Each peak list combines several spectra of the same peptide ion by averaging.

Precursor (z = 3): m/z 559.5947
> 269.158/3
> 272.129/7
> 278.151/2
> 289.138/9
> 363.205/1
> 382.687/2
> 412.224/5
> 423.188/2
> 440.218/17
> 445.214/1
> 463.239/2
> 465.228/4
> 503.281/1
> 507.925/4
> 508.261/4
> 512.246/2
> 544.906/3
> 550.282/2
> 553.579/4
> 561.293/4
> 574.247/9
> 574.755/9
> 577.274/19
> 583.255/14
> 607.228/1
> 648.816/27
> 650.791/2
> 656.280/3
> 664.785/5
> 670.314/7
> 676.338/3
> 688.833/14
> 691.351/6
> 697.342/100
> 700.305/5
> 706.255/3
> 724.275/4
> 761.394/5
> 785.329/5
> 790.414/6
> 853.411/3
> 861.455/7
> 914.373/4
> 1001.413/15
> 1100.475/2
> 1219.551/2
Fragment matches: 272.129 (b2); 278.151 (y2); 289.138 (b5(2+)); 412.224 (a4); 423.188 (b4-NH3); 440.218 (b4); 512.246 (y4); 553.579 (prec-H2O(3+)); 574.247 (b11-H2O(2+)); 574.755 (b11-NH3(2+)); 577.274 (b5); 583.255 (b11(2+)); 656.280 (b12-NH3(2+)); 664.785 (b12(2+)); 670.314 (y6); 676.338 (b6); 700.305 (b13(2+)); 785.329 (y7); 914.373 (y8); 1001.413 (y9); 1100.475 (y10)
Proposed sequence: RDPAHVSEDGTYAMK, 0.99
Formula: C70H109N21O25S | Calculated mass: 1675.7624 Da | Share of listed intensity explained: 41% | Bond coverage: 10 of 14 | Stretches of unproven order: R1-D2, P3-A4, G10-T11, M14-K15

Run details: Sample: Zea mays. Ions fragmented via CID.